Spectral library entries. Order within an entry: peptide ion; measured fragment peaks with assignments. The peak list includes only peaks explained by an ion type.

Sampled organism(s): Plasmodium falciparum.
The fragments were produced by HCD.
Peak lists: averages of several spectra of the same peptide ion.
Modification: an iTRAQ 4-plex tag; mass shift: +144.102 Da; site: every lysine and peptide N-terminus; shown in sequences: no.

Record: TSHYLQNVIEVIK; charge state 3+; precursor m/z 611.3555
136.08 42 immonium Y
145.11 16 whole tag
225.10 8 internal SH
242.15 4 internal LQ
243.11 8 internal QN
246.16 4 b1+
291.21 100 y1+
317.16 20 b4++
373.70 12 b5++
404.30 90 y2+
437.73 32 b6++
442.25 25 a3+
452.24 12 b3-H2O+
470.25 46 b3+
486.24 20 b7-NH3++
494.75 77 b7++
503.37 58 y3+
535.77 4 b8-NH3++
544.29 36 b8++
605.32 24 a4+
614.40 29 y4-H2O+
632.41 85 y4+
633.31 56 b4+
718.40 5 a5+
745.49 57 y5+
746.39 35 b5+
844.56 5 y6+
874.45 12 b6+
958.60 5 y7+
988.50 7 b7+
Confidence: 0.99

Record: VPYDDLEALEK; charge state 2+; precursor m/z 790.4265
136.08 19 immonium Y
145.11 100 whole tag
201.12 5 internal DL-CO
215.14 4 internal LE-CO
216.18 33 a1+
229.12 3 internal DL
233.13 19 internal PY-CO
243.13 4 internal LE
244.18 28 b1+
261.12 8 internal PY
291.22 68 y1+
314.17 3 internal LEA
358.16 4 internal DLE
376.15 16 internal PYD
394.13 4 internal YDD
402.25 19 y2-H2O+
420.26 34 y2+
429.20 3 internal DLEA
491.18 29 internal PYDD
504.30 3 b3+
533.34 32 y3+
586.37 4 y4-H2O+
604.26 7 internal PYDDL
604.38 43 y4+
619.32 8 b4+
668.84 6 y10++
715.41 5 y5-H2O+
733.31 8 internal PYDDLE
733.42 18 y5+
734.35 6 b5+
846.51 19 y6+
961.54 13 y7+
976.48 3 b7+
1047.51 3 b8+
1076.56 10 y8+
1239.63 6 y9+
1318.67 3 y10-H2O+
1336.68 33 y10+
Confidence: 0.99